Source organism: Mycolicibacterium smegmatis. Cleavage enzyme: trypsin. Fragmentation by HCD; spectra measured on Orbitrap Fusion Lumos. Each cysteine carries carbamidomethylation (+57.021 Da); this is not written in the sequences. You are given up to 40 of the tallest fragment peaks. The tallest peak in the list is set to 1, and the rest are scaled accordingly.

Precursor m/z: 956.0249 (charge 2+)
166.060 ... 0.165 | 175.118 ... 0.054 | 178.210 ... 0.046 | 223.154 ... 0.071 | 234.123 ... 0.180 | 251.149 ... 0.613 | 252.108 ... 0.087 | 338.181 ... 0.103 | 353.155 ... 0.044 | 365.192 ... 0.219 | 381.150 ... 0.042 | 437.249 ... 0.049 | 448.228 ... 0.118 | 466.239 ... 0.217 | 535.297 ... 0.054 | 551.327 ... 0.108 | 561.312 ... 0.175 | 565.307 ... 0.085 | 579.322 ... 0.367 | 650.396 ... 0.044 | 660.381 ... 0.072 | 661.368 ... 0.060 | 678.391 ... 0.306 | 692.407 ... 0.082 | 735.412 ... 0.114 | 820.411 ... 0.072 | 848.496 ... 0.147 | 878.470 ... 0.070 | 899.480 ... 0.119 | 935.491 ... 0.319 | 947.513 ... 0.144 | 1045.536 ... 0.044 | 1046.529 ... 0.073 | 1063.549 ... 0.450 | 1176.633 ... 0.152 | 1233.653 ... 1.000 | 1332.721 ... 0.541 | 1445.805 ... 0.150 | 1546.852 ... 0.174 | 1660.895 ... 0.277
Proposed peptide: IHNTLVGIQGGEIAAVYR 0.99
Molecular formula: C85H139N25O25 | Calculated mass: 1910.0374 Da | Precursor mass error: -1.1 ppm | Explained intensity: 91% | Bonds covered: 15 of 17 | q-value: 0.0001 | From protein: Nitrilase/cyanide hydratase and apolipoprotein N-acyltransferase (MSMEG_3347, A0QXL6) | Taxon: Mycolicibacterium smegmatis | Precursor neutral mass: 1910.035 Da | Order not shown by the fragments: G11-E12
Fragment matches:
- 175.118: y(1)
- 338.181: y(2)
- 437.249: y(3)
- 692.407: y(6)
- 878.470: y(8)
- 935.491: y(9)
- 1063.549: y(10)
- 1176.633: y(11)
- 1233.653: y(12)
- 1445.805: y(14)
- 1546.852: y(15)
- 1660.895: y(16)
- 899.480: y(17)^2
- 251.149: b(2)
- 365.192: b(3)
- 466.239: b(4)
- 579.322: b(5)
- 678.391: b(6)
- 735.412: b(7)
- 848.496: b(8)
- 1332.721: b(13)
- 1045.536: y(10)-H2O
- 1046.529: y(10)-NH3
- 448.228: b(4)-H2O
- 561.312: b(5)-H2O
- 660.381: b(6)-H2O
- 661.368: b(6)-NH3
- 223.154: a(2)
- 551.327: a(5)
- 650.396: a(6)
- 947.513: parent-NH3^2
- 252.108: int(HN)
- 353.155: int(HNT)